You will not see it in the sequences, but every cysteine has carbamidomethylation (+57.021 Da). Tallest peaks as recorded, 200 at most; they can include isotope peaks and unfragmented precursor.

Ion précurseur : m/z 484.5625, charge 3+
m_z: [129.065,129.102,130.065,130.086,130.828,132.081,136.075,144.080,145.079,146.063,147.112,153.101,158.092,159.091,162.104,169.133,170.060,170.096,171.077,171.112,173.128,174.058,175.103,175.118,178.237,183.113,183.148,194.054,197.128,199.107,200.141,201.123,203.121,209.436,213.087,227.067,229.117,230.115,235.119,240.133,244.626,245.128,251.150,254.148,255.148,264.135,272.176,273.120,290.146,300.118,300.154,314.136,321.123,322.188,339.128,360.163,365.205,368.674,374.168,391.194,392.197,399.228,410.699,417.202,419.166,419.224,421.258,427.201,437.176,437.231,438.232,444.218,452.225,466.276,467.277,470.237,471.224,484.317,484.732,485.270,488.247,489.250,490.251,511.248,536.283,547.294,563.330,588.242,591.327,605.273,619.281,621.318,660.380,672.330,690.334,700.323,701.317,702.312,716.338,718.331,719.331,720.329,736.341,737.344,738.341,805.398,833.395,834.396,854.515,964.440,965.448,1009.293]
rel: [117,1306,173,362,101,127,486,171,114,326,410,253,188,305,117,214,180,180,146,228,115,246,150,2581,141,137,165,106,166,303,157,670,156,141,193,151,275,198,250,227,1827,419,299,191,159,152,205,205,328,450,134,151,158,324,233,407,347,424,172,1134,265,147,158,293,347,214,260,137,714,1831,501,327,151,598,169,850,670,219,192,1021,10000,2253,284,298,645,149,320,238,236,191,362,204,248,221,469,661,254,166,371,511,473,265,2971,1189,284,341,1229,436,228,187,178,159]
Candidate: WLHPSDPMPTDR (99%)
Formula: C64H94N18O19S; Protein's organism: Mus musculus; Observed mass: 1450.666 Da
Identified fragments:
488.247 y4
736.341 b6
175.118 y1
489.250 y4+i
437.231 b3
244.626 y4^2
833.395 b7
737.344 b6+i
391.194 y3
470.237 y4-H2O
437.176 int(HPSD)
471.224 y4-NH3
718.331 b6-H2O
438.232 b3+i
719.331 b6-H2O+i
300.118 int(PSD)
834.396 b7+i
368.674 b6^2
245.128 y4^2+i
716.338 y6
619.281 y5
805.398 a7
290.146 y2
159.091 W immonium
199.107 int(PT)
251.150 int(LH)
417.202 b7^2
490.251 y4+2i
392.197 y3+i
720.329 b6-H2O+2i
235.119 int(HP)
171.112 int(PT-CO)
419.224 b3-H2O
272.176 a2
273.120 y2-NH3
621.318 b5
213.087 int(DP)
158.092 y1-NH3
964.440 b8
965.448 b8+i
374.168 y3-NH3
314.136 int(PTD)
427.201 int(PMPT)

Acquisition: Material from Mus musculus was analysed. Cortex homogenized in ammonium bicarbonate with inhibitors, acetone precipitated, reduced/alkylated (iodoethanol), barocycler trypsin digestion, C18 desalting, PolyMAC phosphopeptide enrichment; nanoLC C18 160-min gradient, Orbitrap Fusion Lumos DDA HCD. Cleaved with trypsin. MS2 spectra: HCD, acquired on Orbitrap Fusion Lumos.